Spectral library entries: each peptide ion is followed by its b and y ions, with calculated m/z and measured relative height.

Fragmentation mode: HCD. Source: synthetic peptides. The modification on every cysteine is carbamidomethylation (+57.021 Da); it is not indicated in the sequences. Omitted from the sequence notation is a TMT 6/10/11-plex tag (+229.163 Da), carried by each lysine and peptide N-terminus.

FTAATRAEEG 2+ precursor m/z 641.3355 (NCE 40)
205.08	10	y2
377.24	50	b1
439.26	33	b6(2+)
474.78	6	b7(2+)
478.29	38	b2
539.30	27	b8(2+)
549.32	69	b3
561.26	12	y5
603.82	17	b9(2+)
620.36	100	b4
662.31	10	y6
721.41	31	b5
733.35	15	y7
804.38	28	y8
905.43	53	y9

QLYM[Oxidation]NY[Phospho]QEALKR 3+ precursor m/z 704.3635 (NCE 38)
175.12	100	y1
266.69	12	y2(2+)
323.23	13	y3(2+)
358.23	98	b1
358.75	65	y4(2+)
423.27	12	y5(2+)
471.31	72	b2
487.30	7	y6(2+)
532.38	6	y2
608.82	14	y7(2+)
634.38	60	b3
645.46	6	y3
665.84	17	y8(2+)
716.50	16	y4
781.41	8	b4
895.45	7	b5
968.99	6	b11(2+)
973.60	4	y6

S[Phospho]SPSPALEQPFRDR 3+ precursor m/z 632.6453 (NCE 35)
175.12	100	y1
290.15	7	y2
345.69	13	y5(2+)
397.17	17	b1
409.72	36	y6(2+)
474.24	5	y7(2+)
484.20	3	b2
530.78	4	y8(2+)
614.83	17	y10(2+)
658.34	6	y11(2+)
668.29	13	b4
690.37	14	y5
706.87	22	y12(2+)
750.38	20	y13(2+)
818.43	4	y6
836.38	17	b6
1078.50	4	b8

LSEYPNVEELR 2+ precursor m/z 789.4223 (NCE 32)
175.12	65	y1
288.20	100	y2
343.25	67	b1
417.25	32	y3
430.29	25	b2
546.29	7	y4
559.33	81	b3
645.36	6	y5
722.39	97	b4
759.40	5	y6
819.45	3	b5
856.45	58	y7
933.49	37	b6
1019.52	45	y8
1032.56	18	b7
1148.56	15	y9
1161.60	24	b8
1235.59	69	y10
1290.64	35	b9
1403.73	17	b10

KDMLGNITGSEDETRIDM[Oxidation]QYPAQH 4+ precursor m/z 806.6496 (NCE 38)
156.08	100	y1
284.14	6	y2
294.22	3	b1(2+)
351.73	52	b2(2+)
355.17	4	y3
417.25	17	b3(2+)
452.23	19	y4
473.79	10	b4(2+)
502.30	13	b5(2+)
559.33	68	b6(2+)
587.43	3	b1
615.29	3	y5
615.87	22	b7(2+)
666.39	10	b8(2+)
694.90	5	b9(2+)
702.46	7	b2
702.70	2	b15(3+)
738.42	3	b10(2+)
778.74	11	b17(3+)
802.94	3	b11(2+)
827.75	2	b18(3+)
833.50	3	b3
860.45	6	b12(2+)
870.44	4	b19(3+)
890.38	1	y7
946.58	2	b4
1003.60	2	b5
1117.64	6	b6
1167.60	2	b17(2+)

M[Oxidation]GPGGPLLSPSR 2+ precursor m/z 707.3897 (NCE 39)
175.12	92	y1
262.15	6	y2
359.20	64	y3
377.21	32	b1
434.23	18	b2
446.24	51	y4
490.78	4	y10(2+)
559.32	18	y5
645.32	40	b5
769.46	30	y7
826.48	16	y8
855.46	19	b7
883.50	14	y9
968.54	7	b8
980.55	62	y10
1037.57	100	y11

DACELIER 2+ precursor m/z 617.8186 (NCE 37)
175.12	97	y1
304.16	8	y2
345.20	31	b1
416.23	13	b2
417.25	6	y3
530.33	26	y4
576.26	22	b3
659.37	5	y5
705.31	100	b4
818.39	80	b5
819.40	40	y6
890.44	55	y7
931.48	24	b6
1060.52	21	b7

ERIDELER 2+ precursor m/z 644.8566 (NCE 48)
175.12	100	y1
304.16	6	y2
359.21	19	b1
372.22	36	b4(2+)
417.25	15	y3
436.74	8	b5(2+)
465.75	2	y7(2+)
515.31	10	b2
546.29	25	y4
557.80	2	b7(2+)
628.40	3	b3
661.32	5	y5
743.42	16	b4
774.40	5	y6
872.47	6	b5
930.50	1	y7
985.55	1	b6

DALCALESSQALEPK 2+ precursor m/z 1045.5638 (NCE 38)
345.20	34	b1
376.28	17	y1
416.23	35	b2
473.33	100	y2
529.32	27	b3
602.37	7	y3
689.35	33	b4
715.46	5	y4
760.39	33	b5
786.49	4	y5
873.47	18	b6
1001.58	2	y7
1002.51	17	b7
1088.61	2	y8
1089.54	9	b8
1176.58	3	b9
1304.64	4	b10
1375.67	5	b11
1617.80	2	b13

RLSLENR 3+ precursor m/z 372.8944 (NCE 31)
175.12	100	y1
193.64	41	b1(2+)
250.18	9	b2(2+)
266.15	5	y4(2+)
289.16	80	y2
293.70	23	b3(2+)
350.24	21	b4(2+)
414.76	83	b5(2+)
418.20	85	y3
471.78	49	b6(2+)
531.29	46	y4
618.32	37	y5
699.47	4	b4
731.40	21	y6
828.51	4	b5

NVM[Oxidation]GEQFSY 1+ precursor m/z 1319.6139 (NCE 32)
182.08	1	y1
269.11	2	y2
344.21	90	b1
416.18	1	y3
443.28	100	b2
544.24	1	y4
590.32	30	b3
647.34	10	b4
776.38	43	b5
904.44	41	b6
1051.51	24	b7
1138.54	13	b8

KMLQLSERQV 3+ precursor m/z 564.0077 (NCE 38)
118.09	15	y1
246.14	6	y2
294.22	56	b1(2+)
359.74	56	b2(2+)
402.25	12	y3
416.28	53	b3(2+)
480.31	100	b4(2+)
536.85	56	b5(2+)
580.37	50	b6(2+)
587.43	29	b1
618.32	24	y5
644.89	44	b7(2+)
722.94	12	b8(2+)
731.40	38	y6
859.46	24	y7
972.55	18	y8
1103.59	15	y9

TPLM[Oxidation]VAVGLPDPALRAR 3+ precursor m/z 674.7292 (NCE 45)
175.12	14	y1
246.16	6	y2
258.17	1	y4(2+)
293.69	2	y5(2+)
331.22	32	b1
342.22	100	y6(2+)
402.26	2	y3
428.27	1	b2
448.26	4	y8(2+)
515.34	3	y4
541.35	47	b3
586.38	4	y5
683.43	44	y6
688.39	27	b4
787.46	6	b5
798.46	1	y7
858.50	5	b6
895.51	6	y8
957.56	1	b7
1008.59	1	y9
1014.59	1	b8
1065.62	2	y10

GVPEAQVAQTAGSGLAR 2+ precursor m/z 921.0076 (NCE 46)
175.12	24	y1
246.16	4	y2
287.19	100	b1
386.26	35	b2
416.26	4	y4
503.29	2	y5
560.32	3	y6
612.36	14	b4
631.35	4	y7
683.39	7	b5
732.40	2	y8
811.45	10	b6
860.46	1	y9
910.52	2	b7
931.50	3	y10
981.56	1	b8
1030.56	2	y11
1229.66	2	y13
1455.76	2	y15